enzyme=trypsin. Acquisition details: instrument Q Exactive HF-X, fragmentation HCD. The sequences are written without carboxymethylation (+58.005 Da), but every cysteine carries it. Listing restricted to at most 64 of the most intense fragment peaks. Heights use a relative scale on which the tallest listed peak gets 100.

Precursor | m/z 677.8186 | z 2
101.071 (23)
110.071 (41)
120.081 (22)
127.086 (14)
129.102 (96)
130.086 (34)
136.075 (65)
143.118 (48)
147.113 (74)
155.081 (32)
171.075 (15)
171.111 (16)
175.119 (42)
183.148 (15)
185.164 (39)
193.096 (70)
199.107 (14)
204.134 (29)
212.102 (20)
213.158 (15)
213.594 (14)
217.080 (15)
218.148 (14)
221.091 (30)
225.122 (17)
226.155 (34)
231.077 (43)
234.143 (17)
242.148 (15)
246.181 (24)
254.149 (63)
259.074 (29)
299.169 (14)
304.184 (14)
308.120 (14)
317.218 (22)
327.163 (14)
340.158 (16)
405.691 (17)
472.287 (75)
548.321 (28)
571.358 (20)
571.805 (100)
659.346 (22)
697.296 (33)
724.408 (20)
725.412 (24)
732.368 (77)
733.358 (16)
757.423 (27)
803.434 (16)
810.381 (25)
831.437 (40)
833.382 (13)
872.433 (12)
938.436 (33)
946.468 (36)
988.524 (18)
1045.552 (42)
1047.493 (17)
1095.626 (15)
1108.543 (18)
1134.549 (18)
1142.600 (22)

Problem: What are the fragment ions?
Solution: 175.119: y1, 472.287: y4, 571.358: y5, 732.368: y6, 831.437: y7, 946.468: y8, 1134.549: y10, 221.091: b2, 308.120: b3, 193.096: a2, 136.075: Imm-Y

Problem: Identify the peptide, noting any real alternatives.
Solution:
  GYSTDVCVPISR | 99%

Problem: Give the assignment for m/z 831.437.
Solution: m/z 831.437 represents y7, namely the last 7 residues (VCVPISR), charge 1+.

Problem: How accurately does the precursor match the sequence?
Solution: Expected m/z 677.8190; deviation -0.6 ppm.

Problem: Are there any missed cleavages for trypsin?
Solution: Missed sites: 0.